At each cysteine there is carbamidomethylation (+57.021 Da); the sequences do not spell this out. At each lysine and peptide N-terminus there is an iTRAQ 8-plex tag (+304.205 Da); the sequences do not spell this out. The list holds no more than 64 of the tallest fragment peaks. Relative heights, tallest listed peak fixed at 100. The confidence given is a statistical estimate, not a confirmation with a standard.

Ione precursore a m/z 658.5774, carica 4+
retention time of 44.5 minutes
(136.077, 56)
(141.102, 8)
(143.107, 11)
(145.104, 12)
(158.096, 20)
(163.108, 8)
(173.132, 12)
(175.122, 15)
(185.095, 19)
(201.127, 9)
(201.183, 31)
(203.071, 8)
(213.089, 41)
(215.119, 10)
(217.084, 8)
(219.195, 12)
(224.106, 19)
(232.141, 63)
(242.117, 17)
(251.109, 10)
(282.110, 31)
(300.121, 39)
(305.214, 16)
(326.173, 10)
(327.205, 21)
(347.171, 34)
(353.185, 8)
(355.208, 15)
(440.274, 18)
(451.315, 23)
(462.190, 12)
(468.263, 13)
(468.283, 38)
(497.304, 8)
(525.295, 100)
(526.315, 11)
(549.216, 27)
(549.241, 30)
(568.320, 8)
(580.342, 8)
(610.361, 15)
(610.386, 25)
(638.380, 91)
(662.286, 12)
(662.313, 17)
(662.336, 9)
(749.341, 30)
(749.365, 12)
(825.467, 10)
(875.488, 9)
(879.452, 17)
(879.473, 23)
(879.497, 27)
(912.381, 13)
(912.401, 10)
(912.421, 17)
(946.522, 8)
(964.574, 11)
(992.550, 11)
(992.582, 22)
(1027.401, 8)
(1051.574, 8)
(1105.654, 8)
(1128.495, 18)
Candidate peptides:
- YGLPSGLLPDSVTDYSLSDDGR, high
PTMs: only the fixed ones; Error: -8.1 ppm; Bond coverage: 15 of 21; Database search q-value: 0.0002; Order not shown by the fragments: P4-G6, P9-V12, T13-D14
Peak identities: immonium Y (136.077); y1-NH3 (158.096); y1 (175.122); internal-PS (185.095); internal-PD (213.089); internal-TD (217.084); y2 (232.141); internal-PDS-H2O (282.110); internal-PDS (300.121); tag ion (305.214); internal-LPD (326.173); y3 (347.171); a1 (440.274); y4 (462.190); b1 (468.283); a2 (497.304); b2 (525.295); y5 (549.216); a3 (610.386); b3 (638.380); y6 (662.313); y7 (749.341); b6 (879.497); y8 (912.401); a7 (964.574); b7 (992.582); b8 (1105.654); y10 (1128.495)

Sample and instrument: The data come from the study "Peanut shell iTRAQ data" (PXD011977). Organism(s): Arachis hypogaea. The sample was digested using trypsin. Mass spectrometer used: TripleTOF 5600.